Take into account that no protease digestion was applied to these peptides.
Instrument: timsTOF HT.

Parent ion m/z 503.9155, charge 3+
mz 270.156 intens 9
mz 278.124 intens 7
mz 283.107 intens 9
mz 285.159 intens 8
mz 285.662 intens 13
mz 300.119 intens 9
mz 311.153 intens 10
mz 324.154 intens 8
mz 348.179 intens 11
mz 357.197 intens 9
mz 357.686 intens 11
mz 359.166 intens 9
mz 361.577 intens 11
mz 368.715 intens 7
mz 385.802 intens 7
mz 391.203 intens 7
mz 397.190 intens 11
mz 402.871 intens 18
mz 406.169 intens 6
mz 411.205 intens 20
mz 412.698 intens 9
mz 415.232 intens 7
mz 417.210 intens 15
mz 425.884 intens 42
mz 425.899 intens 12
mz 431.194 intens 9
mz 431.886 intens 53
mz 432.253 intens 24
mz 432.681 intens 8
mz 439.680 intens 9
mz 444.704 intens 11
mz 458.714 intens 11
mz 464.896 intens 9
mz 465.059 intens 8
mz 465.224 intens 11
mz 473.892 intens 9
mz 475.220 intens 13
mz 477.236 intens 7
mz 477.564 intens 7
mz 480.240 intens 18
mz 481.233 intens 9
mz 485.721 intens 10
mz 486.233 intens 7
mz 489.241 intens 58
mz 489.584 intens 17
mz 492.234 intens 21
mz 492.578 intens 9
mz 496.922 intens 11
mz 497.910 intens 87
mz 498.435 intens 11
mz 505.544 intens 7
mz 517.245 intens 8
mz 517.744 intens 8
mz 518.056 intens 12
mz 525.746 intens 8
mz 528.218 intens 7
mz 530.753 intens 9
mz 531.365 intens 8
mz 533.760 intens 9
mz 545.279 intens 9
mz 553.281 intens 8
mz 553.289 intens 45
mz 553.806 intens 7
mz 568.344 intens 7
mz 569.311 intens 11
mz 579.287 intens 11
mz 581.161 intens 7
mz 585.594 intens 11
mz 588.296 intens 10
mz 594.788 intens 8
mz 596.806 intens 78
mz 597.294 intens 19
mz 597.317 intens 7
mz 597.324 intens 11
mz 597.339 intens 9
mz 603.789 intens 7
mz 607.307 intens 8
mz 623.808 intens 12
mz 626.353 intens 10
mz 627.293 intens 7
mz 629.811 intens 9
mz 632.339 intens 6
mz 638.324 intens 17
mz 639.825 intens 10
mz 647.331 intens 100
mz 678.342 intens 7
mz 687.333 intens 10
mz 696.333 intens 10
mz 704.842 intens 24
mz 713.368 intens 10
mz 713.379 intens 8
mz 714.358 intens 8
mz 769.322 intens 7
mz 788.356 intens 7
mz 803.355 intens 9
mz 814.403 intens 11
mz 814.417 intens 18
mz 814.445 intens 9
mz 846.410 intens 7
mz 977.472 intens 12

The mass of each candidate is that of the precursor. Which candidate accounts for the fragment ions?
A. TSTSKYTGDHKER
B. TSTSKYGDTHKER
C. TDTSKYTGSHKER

C

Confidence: very high, 99%
Ion assignments: 647.331 [y11(2+)], 497.910 [parent-H2O(3+)], 596.806 [y10(2+)], 489.241 [y8(2+)], 431.886 [y11(3+)], 553.289 [y9(2+)], 432.253 [y3], 704.842 [y12(2+)], 814.417 [y7], 480.240 [y8-H2O(2+)], 638.324 [y5-H2O], 977.472 [y8], 569.311 [y4], 348.179 [y6-H2O(2+)], 713.368 [y6], 588.296 [y10-NH3(2+)], 300.119 [b3-H2O], 285.159 [y4(2+)], 594.788 [b11-H2O(2+)], 603.789 [b11(2+)], 415.232 [y3-NH3]